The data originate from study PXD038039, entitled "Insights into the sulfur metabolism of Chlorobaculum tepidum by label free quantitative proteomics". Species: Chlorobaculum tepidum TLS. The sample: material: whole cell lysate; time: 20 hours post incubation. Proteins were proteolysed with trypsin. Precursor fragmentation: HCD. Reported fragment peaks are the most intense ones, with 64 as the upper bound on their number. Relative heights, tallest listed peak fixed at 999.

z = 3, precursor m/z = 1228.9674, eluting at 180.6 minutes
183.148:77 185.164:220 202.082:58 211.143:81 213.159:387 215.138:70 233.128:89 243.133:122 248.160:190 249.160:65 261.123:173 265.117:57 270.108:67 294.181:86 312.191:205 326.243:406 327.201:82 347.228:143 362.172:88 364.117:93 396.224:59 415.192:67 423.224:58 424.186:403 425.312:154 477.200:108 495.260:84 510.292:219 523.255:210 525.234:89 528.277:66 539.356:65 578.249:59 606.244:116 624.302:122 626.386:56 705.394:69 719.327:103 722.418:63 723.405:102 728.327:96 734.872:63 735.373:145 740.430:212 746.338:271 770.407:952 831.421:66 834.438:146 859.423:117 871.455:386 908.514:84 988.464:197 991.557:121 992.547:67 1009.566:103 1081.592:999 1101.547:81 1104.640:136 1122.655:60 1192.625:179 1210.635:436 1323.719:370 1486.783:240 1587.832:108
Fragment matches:
m/z 183.148: int. PI-CO
m/z 185.164: a2
m/z 202.082: int. NS
m/z 211.143: int. PI
m/z 213.159: b2
m/z 215.138: int. TI
m/z 233.128: int. PY-CO
m/z 243.133: int. IE
m/z 248.160: y2
m/z 261.123: int. PY
m/z 265.117: int. TY
m/z 294.181: int. PIT-H2O
m/z 312.191: int. PIT
m/z 326.243: b3
m/z 327.201: int. LVN
m/z 347.228: y3
m/z 362.172: int. TIM[Oxidation]
m/z 364.117: int. M[Oxidation]TD
m/z 415.192: int. VNSN
m/z 424.186: int. PYY
m/z 425.312: b4
m/z 477.200: int. IM[Oxidation]TD
m/z 510.292: y4
m/z 523.255: int. PYYV
m/z 525.234: int. TPYY
m/z 539.356: b5
m/z 624.302: int. PYYVT
m/z 626.386: b6
m/z 722.418: b7-H2O
m/z 723.405: b7-NH3
m/z 735.373: int. PITPYY
m/z 740.430: b7
m/z 770.407: y6
m/z 871.455: y7
m/z 908.514: b9
m/z 991.557: b10-H2O
m/z 992.547: b10-NH3
m/z 1009.566: b10
m/z 1081.592: y9
m/z 1104.640: b11-H2O
m/z 1122.655: b11
m/z 1192.625: y10-H2O
m/z 1210.635: y10
m/z 1323.719: y11
m/z 1486.783: y12
m/z 1587.832: y13
Assignment: VILVNSNPATIM[Oxidation]TDIELADATYIEPITPYYVTK (prob. 0.99)
Modifications: oxidation on M12
Theoretical neutral mass: 3683.8896 Da
Backbone bonds with an ion: 19 of 32
Observed mass: 3683.880 Da
Order not fixed by the main ion series: V1-I2, P8-A9, M12-A20, P25-I26, P28-Y29, T32-K33